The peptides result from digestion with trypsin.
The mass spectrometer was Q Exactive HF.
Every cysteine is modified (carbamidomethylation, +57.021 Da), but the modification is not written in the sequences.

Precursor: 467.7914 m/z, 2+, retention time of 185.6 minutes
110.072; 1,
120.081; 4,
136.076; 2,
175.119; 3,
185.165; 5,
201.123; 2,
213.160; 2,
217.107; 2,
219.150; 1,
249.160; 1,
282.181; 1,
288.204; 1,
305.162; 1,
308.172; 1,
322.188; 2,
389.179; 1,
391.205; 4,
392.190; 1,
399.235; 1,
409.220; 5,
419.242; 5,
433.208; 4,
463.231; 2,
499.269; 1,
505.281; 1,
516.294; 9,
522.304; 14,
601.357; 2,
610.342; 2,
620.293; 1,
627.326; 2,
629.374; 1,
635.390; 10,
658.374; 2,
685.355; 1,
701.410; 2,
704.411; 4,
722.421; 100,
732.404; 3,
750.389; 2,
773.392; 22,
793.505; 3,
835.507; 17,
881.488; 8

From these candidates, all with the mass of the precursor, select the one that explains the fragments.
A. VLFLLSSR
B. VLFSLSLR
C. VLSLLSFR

Answer C: VLSLLSFR. Matched fragment ions of the b and y series: 4 for A, 5 for B and 8 for C.

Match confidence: very high
Peaks accounted for:
imm. F: 120.08
y1: 175.12
a2: 185.17
internal LS: 201.12
b2: 213.16
b3-H2O: 282.18
y2-NH3: 305.16
y2: 322.19
y3-H2O: 391.21
y3-NH3: 392.19
y3: 409.22
y4-NH3: 505.28
y4: 522.30
y5: 635.39
y6-H2O: 704.41
y6: 722.42
y7: 835.51